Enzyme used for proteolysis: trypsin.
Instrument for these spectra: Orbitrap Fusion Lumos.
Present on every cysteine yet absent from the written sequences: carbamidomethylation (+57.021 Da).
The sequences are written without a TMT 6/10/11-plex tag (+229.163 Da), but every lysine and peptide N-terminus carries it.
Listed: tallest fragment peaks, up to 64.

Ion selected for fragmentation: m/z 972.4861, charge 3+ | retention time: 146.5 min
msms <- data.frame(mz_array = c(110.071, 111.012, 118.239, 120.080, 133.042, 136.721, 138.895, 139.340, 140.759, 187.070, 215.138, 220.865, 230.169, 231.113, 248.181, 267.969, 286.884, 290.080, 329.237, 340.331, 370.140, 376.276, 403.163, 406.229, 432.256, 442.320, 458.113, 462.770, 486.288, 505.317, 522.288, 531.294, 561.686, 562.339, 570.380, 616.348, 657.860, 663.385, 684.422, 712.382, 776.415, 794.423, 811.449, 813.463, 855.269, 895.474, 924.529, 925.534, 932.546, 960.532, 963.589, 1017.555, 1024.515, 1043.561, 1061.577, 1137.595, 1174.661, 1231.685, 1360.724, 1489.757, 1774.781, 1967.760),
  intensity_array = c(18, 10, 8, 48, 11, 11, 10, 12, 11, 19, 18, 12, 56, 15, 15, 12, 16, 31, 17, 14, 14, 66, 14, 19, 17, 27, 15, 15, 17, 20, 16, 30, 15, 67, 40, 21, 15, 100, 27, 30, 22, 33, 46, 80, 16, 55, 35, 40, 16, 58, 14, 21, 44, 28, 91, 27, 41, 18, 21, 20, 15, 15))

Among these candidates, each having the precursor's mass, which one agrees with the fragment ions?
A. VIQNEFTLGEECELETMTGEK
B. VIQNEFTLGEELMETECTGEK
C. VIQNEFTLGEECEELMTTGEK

Candidate A, VIQNEFTLGEECELETMTGEK.

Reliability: almost certain
Annotation: {"y4": 663.385, "b7": 1061.577, "b5": 813.463, "y3": 562.339, "y1": 376.276, "b6": 960.532, "tag ion": 230.169, "y6": 895.474, "imm F": 120.080, "y7": 1024.515, "b8": 1174.661, "b3": 570.380, "y5": 794.423, "internal-EC": 290.080, "b7-18": 1043.561, "b4": 684.422, "y8": 1137.595, "b2": 442.320, "y5-18": 776.415, "b10": 1360.724, "y2": 505.317, "b11": 1489.757, "internal-GE": 187.070, "b9": 1231.685, "internal-TL": 215.138, "b1": 329.237, "internal-CEL": 403.163, "imm C(cam)": 133.042}